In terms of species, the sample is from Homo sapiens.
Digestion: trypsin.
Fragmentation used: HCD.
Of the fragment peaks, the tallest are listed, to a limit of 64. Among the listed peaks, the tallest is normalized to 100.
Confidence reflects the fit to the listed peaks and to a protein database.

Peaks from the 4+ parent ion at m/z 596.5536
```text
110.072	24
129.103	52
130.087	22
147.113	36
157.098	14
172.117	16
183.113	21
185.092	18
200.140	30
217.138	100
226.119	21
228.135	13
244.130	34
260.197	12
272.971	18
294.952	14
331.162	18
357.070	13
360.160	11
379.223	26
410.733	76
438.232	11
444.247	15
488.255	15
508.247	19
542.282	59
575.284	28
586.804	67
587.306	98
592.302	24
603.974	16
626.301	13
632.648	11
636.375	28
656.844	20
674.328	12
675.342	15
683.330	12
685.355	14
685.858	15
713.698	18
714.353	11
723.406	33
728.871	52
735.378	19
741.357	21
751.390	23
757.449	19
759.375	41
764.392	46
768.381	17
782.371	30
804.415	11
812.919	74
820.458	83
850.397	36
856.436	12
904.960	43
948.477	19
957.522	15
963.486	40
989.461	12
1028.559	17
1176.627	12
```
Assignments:
m/z 147.113: y1 +K
m/z 260.197: y2 +L
m/z 636.375: y6
m/z 723.406: y7 +S
m/z 820.458: y8 +P
m/z 410.733: y8^2
m/z 957.522: y9 +H
m/z 1028.559: y10 +A
m/z 656.844: y12^2 +HF
m/z 438.232: y12^3
m/z 685.355: y13^2 +G
m/z 728.871: y14^2 +S
m/z 764.392: y15^2 +A
m/z 812.919: y16^2 +P
m/z 542.282: y16^3
m/z 904.960: y18^2 +PS
m/z 948.477: y19^2 +S
m/z 632.648: y19^3
m/z 675.342: y20^3 +K
m/z 713.698: y21^3 +D
m/z 751.390: y22^3 +L
m/z 360.160: b3 +MLD
m/z 488.255: b4 +K
m/z 575.284: b5 +S
m/z 759.375: b7 +PS
m/z 856.436: b8 +P
m/z 782.371: b15^2
m/z 129.103: y1-H2O
m/z 130.087: y1-NH3
m/z 741.357: b7-H2O
m/z 217.138: a2
m/z 592.302: p-NH3^4
m/z 157.098: int(SP-CO)
m/z 185.092: int(SP)
m/z 244.130: int(DK)
m/z 331.162: int(DKS)
m/z 444.247: int(LDKS)
m/z 110.072: H immonium
m/z 685.858: y13^2 isotope
Ranking:
* MLDKSPSPASGHFAHPSFAASLK (99%)
Modifications: none
Formula: C107H163N29O31S
Monoisotopic mass: 2382.1791 Da
Bonds covered: 17 of 22
Protein: Dapper homolog 2 (DACT2, Q5SW24)
Taxon: Homo sapiens
Measured neutral mass: 2382.185 Da
Residues the ladder does not order: P6-S7, H12-F13, F18-S21